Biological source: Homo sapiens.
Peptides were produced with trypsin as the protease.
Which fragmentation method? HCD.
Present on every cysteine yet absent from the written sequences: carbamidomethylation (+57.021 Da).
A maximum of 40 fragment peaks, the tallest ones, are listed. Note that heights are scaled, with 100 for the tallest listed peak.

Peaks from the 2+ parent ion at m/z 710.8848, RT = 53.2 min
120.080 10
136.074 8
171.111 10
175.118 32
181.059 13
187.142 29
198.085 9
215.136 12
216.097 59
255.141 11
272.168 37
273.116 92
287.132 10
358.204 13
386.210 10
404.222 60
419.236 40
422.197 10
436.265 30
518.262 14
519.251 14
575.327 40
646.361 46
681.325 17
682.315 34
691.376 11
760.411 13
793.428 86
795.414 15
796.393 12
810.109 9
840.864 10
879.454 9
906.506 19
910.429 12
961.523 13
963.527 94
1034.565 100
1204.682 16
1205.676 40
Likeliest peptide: SQGLAGLFAGVFPR with an M+1 precursor
Conf.: very likely
Other contenders: none
Mods: none | Elemental formula: C66H102N18O17 | Calculated mass: 1418.7670 Da | Bond coverage: 11 of 13 | Protein: Mitochondrial S-adenosylmethionine carrier protein (SLC25A26, Q70HW3) | Residues: 231-244
Peak assignments:
120.080 10 Imm-F
136.074 8 ?
171.111 10 internal-GL
175.118 32 y1
181.059 13 ?
187.142 29 ?
198.085 9 b2-H2O
215.136 12 ?
216.097 59 b2
255.141 11 y2-NH3
272.168 37 y2
273.116 92 b3
287.132 10 ?
358.204 13 ?
386.210 10 ?
404.222 60 ?
419.236 40 y3
422.197 10 ?
436.265 30 ?
518.262 14 ?
519.251 14 ?
575.327 40 y5
646.361 46 y6
681.325 17 ?
682.315 34 ?
691.376 11 ?
760.411 13 ?
793.428 86 y7
795.414 15 ?
796.393 12 ?
810.109 9 ?
840.864 10 ?
879.454 9 ?
906.506 19 y8
910.429 12 ?
961.523 13 ?
963.527 94 y9
1034.565 100 y10
1204.682 16 y12
1205.676 40 y12+i